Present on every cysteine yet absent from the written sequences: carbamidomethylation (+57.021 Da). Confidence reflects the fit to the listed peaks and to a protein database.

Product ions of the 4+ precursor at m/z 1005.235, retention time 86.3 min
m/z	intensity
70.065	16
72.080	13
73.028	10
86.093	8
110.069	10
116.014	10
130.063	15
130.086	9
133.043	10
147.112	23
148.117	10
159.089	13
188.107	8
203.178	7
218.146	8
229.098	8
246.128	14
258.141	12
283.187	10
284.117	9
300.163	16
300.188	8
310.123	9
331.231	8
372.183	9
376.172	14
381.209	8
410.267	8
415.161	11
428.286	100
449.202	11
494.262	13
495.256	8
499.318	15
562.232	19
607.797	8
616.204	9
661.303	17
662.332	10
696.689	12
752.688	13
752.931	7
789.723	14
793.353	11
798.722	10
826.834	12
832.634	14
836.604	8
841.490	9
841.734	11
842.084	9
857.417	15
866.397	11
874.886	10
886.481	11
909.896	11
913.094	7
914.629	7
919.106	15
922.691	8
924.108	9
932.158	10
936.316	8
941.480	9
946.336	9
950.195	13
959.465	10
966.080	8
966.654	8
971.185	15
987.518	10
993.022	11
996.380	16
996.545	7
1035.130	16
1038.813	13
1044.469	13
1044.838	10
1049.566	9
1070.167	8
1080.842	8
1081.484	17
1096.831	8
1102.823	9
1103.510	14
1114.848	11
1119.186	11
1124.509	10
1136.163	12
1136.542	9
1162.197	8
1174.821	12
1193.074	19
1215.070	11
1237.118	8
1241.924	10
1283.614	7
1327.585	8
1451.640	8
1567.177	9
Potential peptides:
#1 DAPMFVVGVNEHEYKPELDIVS(fo)NASCTTNCLAPLAK - doubtful
#2 DAPMFVVGVNEHEYKPELDIVSNAS(fo)CTTNCLAPLAK - doubtful
#3 DAPMFVVGVNEHEYKPELDIVSNASCT(fo)TNCLAPLAK - doubtful
The doubt is over which residue is modified.
Neutral mass: 4016.911 Da
What each peak is under the best match: 70.065 = immonium P | 72.080 = immonium V | 86.093 = immonium L/I | 110.069 = immonium H | 130.086 = y1-NH3 | 133.043 = immonium C(cam) | 147.112 = y1 | 218.146 = y2 | 284.117 = b3 | 331.231 = y3 | 415.161 = b4 | 428.286 = y4 | 494.262 = y9++ | 499.318 = y5 | 562.232 = b5 | 661.303 = b6 | 886.481 = y8 | 924.108 = b25+++ | 987.518 = y9 | 1136.163 = b30+++

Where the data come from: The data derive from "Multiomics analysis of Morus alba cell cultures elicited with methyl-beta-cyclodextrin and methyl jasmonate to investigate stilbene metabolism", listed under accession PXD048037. Taxonomy: Morus alba. Conditions of this sample: material: suspension culture cells; extract: total protein, phenol extraction, tryptic digest; time: 72 h. enzyme=trypsin. The fragmentation method was CID, and the measurements were made on 6550 iFunnel Q-TOF LC/MS.